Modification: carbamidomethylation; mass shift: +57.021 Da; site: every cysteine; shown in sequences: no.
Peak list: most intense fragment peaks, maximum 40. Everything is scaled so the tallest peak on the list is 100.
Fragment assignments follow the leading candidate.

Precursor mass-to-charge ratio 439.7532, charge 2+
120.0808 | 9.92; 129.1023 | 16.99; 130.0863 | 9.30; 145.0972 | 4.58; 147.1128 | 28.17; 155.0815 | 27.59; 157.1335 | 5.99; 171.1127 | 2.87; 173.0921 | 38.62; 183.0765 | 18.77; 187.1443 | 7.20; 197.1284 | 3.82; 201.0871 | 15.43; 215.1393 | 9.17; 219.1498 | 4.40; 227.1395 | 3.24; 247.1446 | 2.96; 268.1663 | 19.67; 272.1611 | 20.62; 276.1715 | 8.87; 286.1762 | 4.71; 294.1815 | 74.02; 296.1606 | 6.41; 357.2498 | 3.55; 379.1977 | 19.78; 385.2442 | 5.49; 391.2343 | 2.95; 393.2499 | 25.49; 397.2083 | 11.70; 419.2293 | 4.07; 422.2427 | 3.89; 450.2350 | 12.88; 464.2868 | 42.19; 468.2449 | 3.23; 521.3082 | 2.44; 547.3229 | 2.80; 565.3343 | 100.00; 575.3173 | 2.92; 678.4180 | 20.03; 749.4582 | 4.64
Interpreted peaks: 147.1128 = y1 +K, 294.1815 = y2 +F, 393.2499 = y3 +V, 464.2868 = y4 +A, 565.3343 = y5 +T, 678.4180 = y6 +I, 749.4582 = y7 +A, 201.0871 = b2 +EA, 129.1023 = y1-H2O, 130.0863 = y1-NH3, 276.1715 = y2-H2O, 547.3229 = y5-H2O, 183.0765 = b2-H2O, 296.1606 = b3-H2O, 397.2083 = b4-H2O, 468.2449 = b5-H2O, 173.0921 = a2, 286.1762 = a3, 171.1127 = AV internal, 187.1443 = IT-CO internal, 197.1284 = IT-H2O internal, 215.1393 = IT internal, 219.1498 = VF-CO internal, 247.1446 = VF internal, 272.1611 = TAV internal, 385.2442 = ITAV internal, 419.2293 = TAVF internal, 120.0808 = Imm-F
Candidate: EAITAVFK, probability 99%
Molecular formula: C41H67N9O12
Precursor mass error: +1.1 ppm
Explained intensity: 82%
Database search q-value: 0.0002
Organism: Dehalobacter restrictus
Residues the ladder does not order: none

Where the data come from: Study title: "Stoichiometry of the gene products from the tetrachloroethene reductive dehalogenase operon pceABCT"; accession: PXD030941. Species sampled: Dehalobacter restrictus. Protease: trypsin. Acquisition details: instrument Orbitrap Exploris 480, fragmentation HCD.